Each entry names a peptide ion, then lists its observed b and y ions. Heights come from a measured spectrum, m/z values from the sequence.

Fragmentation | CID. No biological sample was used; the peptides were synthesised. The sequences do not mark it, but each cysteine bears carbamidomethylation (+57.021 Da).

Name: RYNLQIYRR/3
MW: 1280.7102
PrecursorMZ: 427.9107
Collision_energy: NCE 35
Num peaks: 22
175.119 36 y1+
217.611 1 b3++
247.645 4 y3++
274.153 6 b4++
304.187 11 y4++
320.172 9 b2+
331.220 5 y2+
338.182 7 b5++
368.217 11 y5++
394.724 5 b6++
434.215 39 b3+
476.256 4 b7++
481.780 23 y7++
494.283 20 y3+
547.299 39 b4+
554.307 23 b8++
563.312 100 y8++
607.367 12 y4+
675.357 22 b5+
735.426 2 y5+
788.441 5 b6+
951.505 3 b7+

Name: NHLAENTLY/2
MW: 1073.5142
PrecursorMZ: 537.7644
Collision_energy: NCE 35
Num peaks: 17
182.081 33 y1+
218.619 1 b4++
283.140 2 b5++
295.165 8 y2+
365.193 2 b3+
390.685 15 b7++
396.213 3 y3+
436.230 4 b4+
447.227 100 b8++
510.256 5 y4+
565.273 5 b5+
639.298 3 y5+
679.316 4 b6+
710.336 1 y6+
780.363 33 b7+
823.420 3 y7+
893.448 79 b8+

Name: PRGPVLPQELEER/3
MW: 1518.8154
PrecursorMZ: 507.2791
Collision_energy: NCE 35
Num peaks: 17
254.161 2 b2+
304.162 4 y2+
311.183 10 b3+
359.224 6 b7++
408.235 5 b4+
423.253 13 b8++
433.204 7 y3+
450.725 100 y7++
487.775 15 b9++
544.317 9 b10++
546.288 10 y4+
608.838 5 b11++
620.388 69 b6+
673.359 2 b12++
675.331 10 y5+
803.389 3 y6+
900.442 11 y7+

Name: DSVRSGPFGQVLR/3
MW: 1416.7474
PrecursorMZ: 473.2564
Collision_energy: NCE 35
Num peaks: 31
175.119 19 y1+
203.066 9 b2+
229.622 2 b4++
258.169 5 y4++
286.679 15 y5++
288.203 35 y2+
302.135 6 b3+
350.175 18 b7++
360.214 4 y6++
387.271 52 y3+
408.740 33 y7++
423.709 39 b8++
437.251 13 y8++
452.220 29 b9++
458.236 18 b4+
480.767 2 y9++
515.330 31 y4+
516.249 41 b10++
545.268 7 b5+
558.817 46 y10++
565.783 17 b11++
572.352 66 y5+
602.289 19 b6+
608.352 100 y11++
622.325 11 b12++
651.867 4 y12++
719.420 16 y6+
816.473 5 y7+
846.410 13 b8+
903.432 4 b9+
1031.490 2 b10+

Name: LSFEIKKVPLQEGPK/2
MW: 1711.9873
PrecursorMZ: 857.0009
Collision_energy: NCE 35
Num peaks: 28
301.187 8 y3+
430.230 4 y4+
477.234 18 b4+
558.288 4 y5+
562.345 9 y10++
590.318 10 b5+
618.887 9 y11++
671.372 3 y6+
683.409 4 y12++
706.911 2 b12++
718.413 5 b6+
735.422 7 b13++
756.943 15 y13++
768.425 100 y7+
783.948 11 b14++
800.459 9 y14++
846.508 9 b7+
867.493 48 y8+
945.577 45 b8+
995.588 83 y9+
1042.630 1 b9+
1123.683 45 y10+
1155.714 3 b10+
1236.767 11 y11+
1283.772 5 b11+
1365.810 1 y12+
1412.815 13 b12+
1469.836 3 b13+

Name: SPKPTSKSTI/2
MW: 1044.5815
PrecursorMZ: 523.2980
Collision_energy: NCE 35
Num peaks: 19
185.092 6 b2+
233.150 5 y2+
313.187 13 b3+
320.182 2 y3+
367.208 4 y7++
407.227 7 b8++
410.240 2 b4+
431.256 100 y8++
448.277 11 y4+
457.751 20 b9++
479.782 4 y9++
511.287 2 b5+
535.309 2 y5+
598.320 4 b6+
726.414 13 b7+
733.409 51 y7+
813.446 5 b8+
861.504 5 y8+
914.494 1 b9+

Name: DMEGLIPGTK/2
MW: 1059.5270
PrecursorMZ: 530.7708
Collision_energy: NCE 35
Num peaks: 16
247.075 20 b2+
248.160 2 y2+
305.182 1 y3+
376.117 23 b3+
402.235 100 y4+
407.737 8 y8++
433.139 6 b4+
473.257 7 y9++
515.319 52 y5+
546.223 32 b5+
628.403 10 y6+
659.307 73 b6+
685.424 53 y7+
756.360 2 b7+
814.467 50 y8+
914.429 6 b9+

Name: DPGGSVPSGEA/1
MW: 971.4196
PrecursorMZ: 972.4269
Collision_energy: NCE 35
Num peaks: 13
363.151 1 y4+
414.162 1 b5+
460.204 100 y5+
513.230 33 b6+
559.272 8 y6+
610.283 3 b7+
646.304 1 y7+
697.315 4 b8+
703.326 4 y8+
754.337 7 b9+
760.347 14 y9+
857.400 6 y10+
883.379 53 b10+

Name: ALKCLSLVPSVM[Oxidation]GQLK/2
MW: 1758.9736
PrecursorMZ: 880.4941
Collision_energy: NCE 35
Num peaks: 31
313.223 3 b3+
445.277 8 y4+
473.254 17 b4+
584.842 6 b11++
586.338 31 b5+
587.829 6 y11++
592.312 14 y5+
644.371 3 y12++
658.359 6 b12++
673.370 17 b6+
686.870 6 b13++
691.381 11 y6+
724.386 8 y13++
750.899 6 b14++
778.413 8 y7+
786.454 64 b7+
788.433 50 y14++
807.441 11 b15++
844.976 14 y15++
875.466 6 y8+
885.523 28 b8+
974.534 100 y9+
982.575 6 b9+
1069.607 6 b10+
1087.618 31 y10+
1168.676 11 b11+
1174.650 58 y11+
1287.734 19 y12+
1315.711 3 b12+
1447.765 25 y13+
1500.791 3 b14+

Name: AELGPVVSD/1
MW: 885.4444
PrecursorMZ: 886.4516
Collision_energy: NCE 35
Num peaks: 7
320.145 1 y3+
516.266 15 y5+
567.314 24 b6+
573.288 21 y6+
666.382 100 b7+
686.372 48 y7+
753.414 32 b8+

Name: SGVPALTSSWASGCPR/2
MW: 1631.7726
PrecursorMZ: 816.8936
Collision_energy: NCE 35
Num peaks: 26
272.172 2 y2+
412.219 2 b5+
432.202 3 y3+
489.224 6 y4+
525.303 6 b6+
554.746 1 y10++
576.256 8 y5+
611.288 2 y11++
626.351 5 b7+
647.293 9 y6+
695.333 100 y13++
713.383 5 b8+
744.867 3 y14++
773.378 3 y15++
800.415 6 b9+
833.372 8 y7+
920.404 10 y8+
986.494 5 b10+
1007.436 16 y9+
1057.531 6 b11+
1108.484 14 y10+
1144.563 3 b12+
1201.585 2 b13+
1221.568 4 y11+
1361.615 4 b14+
1389.658 5 y13+

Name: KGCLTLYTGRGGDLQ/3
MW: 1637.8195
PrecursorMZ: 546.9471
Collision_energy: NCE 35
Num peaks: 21
260.160 3 y2+
351.680 1 y7++
402.204 5 y8++
418.720 4 b7++
469.244 9 b8++
483.736 4 y9++
489.230 4 y5+
497.755 5 b9++
560.286 1 b5+
575.805 8 b10++
604.316 1 b11++
632.827 5 b12++
645.331 1 y6+
673.370 9 b6+
690.340 19 b13++
702.353 6 y7+
746.882 100 b14++
755.870 4 y14++
803.401 5 y8+
836.433 4 b7+
966.464 1 y9+

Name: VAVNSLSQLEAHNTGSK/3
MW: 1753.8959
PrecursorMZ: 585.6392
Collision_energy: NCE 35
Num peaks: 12
171.113 3 b2+
270.181 3 b3+
384.224 2 b4+
478.743 2 y9++
542.773 1 y10++
643.316 12 y6+
686.347 18 y13++
714.353 2 y7+
743.368 57 y14++
792.902 100 y15++
828.421 24 y16++
843.396 2 y8+

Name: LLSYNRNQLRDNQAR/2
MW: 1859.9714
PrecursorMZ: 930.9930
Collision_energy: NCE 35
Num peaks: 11
488.258 68 y4+
603.284 26 y5+
635.840 16 y10++
687.368 42 b11++
747.415 11 b6+
808.419 11 b13++
817.909 11 y13++
843.937 100 b14++
861.458 11 b7+
1258.702 26 b10+
1373.728 53 b11+